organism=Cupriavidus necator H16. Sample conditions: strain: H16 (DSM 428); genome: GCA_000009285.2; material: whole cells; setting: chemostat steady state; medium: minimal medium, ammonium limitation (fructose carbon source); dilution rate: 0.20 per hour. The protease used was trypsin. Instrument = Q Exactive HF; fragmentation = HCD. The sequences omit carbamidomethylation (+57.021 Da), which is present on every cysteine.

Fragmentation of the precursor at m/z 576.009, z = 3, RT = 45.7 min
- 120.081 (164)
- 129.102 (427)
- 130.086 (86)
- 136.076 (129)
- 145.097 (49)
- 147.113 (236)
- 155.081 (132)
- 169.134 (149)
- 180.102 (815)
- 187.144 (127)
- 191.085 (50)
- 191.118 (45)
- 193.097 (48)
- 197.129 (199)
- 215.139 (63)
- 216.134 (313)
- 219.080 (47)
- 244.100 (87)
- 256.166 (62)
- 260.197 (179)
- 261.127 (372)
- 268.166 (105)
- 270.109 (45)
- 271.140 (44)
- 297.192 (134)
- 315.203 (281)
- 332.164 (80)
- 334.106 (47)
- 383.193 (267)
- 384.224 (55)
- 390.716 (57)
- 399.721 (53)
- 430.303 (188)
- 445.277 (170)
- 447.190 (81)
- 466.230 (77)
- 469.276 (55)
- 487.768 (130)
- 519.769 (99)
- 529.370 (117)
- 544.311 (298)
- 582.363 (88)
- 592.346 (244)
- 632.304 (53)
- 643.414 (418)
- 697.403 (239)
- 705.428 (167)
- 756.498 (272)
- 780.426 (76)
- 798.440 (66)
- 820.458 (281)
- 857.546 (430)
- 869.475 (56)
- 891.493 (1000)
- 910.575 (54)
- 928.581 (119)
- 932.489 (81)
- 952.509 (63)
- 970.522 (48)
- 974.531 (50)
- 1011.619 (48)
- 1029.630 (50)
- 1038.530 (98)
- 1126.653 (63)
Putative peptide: SKVPGIDTATLNVGLIK (almost certain)
Formula: C77H136N20O24
Calculated monoisotopic mass: 1725.0036 Da
Protein's organism: Cupriavidus necator
Precursor neutral mass: 1725.005 Da
Order not shown by the fragments: S1-K2, P4-G5
Fragment ions:
- 120.081 (164) <none>
- 129.102 (427) <y1-H2O>
- 130.086 (86) <y1-NH3>
- 136.076 (129) <none>
- 145.097 (49) <none>
- 147.113 (236) <y1>
- 155.081 (132) <none>
- 169.134 (149) <none>
- 180.102 (815) <none>
- 187.144 (127) <y3++>
- 191.085 (50) <none>
- 191.118 (45) <none>
- 193.097 (48) <none>
- 197.129 (199) <none>
- 215.139 (63) <none>
- 216.134 (313) <b2>
- 219.080 (47) <none>
- 244.100 (87) <none>
- 256.166 (62) <none>
- 260.197 (179) <y2>
- 261.127 (372) <none>
- 268.166 (105) <internal PGI>
- 270.109 (45) <none>
- 271.140 (44) <internal NVG>
- 297.192 (134) <b3-H2O>
- 315.203 (281) <b3>
- 332.164 (80) <none>
- 334.106 (47) <none>
- 383.193 (267) <internal PGID>
- 384.224 (55) <internal LNVG>
- 390.716 (57) <b8-H2O++>
- 399.721 (53) <b8++>
- 430.303 (188) <y4>
- 445.277 (170) <none>
- 447.190 (81) <none>
- 466.230 (77) <none>
- 469.276 (55) <b5>
- 487.768 (130) <none>
- 519.769 (99) <none>
- 529.370 (117) <y5>
- 544.311 (298) <none>
- 582.363 (88) <b6>
- 592.346 (244) <none>
- 632.304 (53) <none>
- 643.414 (418) <y6>
- 697.403 (239) <y14-H2O++>
- 705.428 (167) <none>
- 756.498 (272) <y7>
- 780.426 (76) <b8-H2O>
- 798.440 (66) <b8>
- 820.458 (281) <none>
- 857.546 (430) <y8>
- 869.475 (56) <b9>
- 891.493 (1000) <none>
- 910.575 (54) <y9-H2O>
- 928.581 (119) <y9>
- 932.489 (81) <none>
- 952.509 (63) <b10-H2O>
- 970.522 (48) <b10>
- 974.531 (50) <none>
- 1011.619 (48) <y10-H2O>
- 1029.630 (50) <y10>
- 1038.530 (98) <none>
- 1126.653 (63) <y11-H2O>
Another precursor seems to contribute: LM(+15.99)ADIFGQIK [z=2] - b2 261.127, b3 332.164, y4 445.277, b4 447.190, y5 592.346, y6 705.428, y7 820.458, y8 891.493, y9 1038.530